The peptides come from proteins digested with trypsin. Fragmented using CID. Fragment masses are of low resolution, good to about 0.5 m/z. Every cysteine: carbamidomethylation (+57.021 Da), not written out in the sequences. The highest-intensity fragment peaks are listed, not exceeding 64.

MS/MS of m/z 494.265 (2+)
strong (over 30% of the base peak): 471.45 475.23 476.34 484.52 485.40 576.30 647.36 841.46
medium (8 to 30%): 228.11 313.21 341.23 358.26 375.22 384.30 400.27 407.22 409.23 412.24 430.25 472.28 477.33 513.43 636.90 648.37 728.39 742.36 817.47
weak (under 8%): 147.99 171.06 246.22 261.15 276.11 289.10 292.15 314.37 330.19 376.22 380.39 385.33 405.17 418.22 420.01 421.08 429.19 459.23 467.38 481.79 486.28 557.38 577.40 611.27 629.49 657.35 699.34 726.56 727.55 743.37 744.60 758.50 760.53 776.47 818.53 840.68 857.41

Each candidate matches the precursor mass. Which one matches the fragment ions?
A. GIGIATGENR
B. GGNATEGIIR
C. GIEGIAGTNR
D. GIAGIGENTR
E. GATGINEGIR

Choose A, GIGIATGENR.

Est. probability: 99%
Matched peaks:
171.06,b2
228.11,b3
289.10,y2
313.21,a4
341.23,b4
384.30,a5
400.27,y3-H2O or y8-H2O(2+)
409.23,y8(2+)
412.24,b5
418.22,y3
475.23,y4
485.40,prec-H2O(2+)
513.43,b6
576.30,y5
577.40,y5 13C
647.36,y6
648.37,y6 13C
699.34,b8
742.36,y7-H2O
760.53,y7
817.47,y8
818.53,y8 13C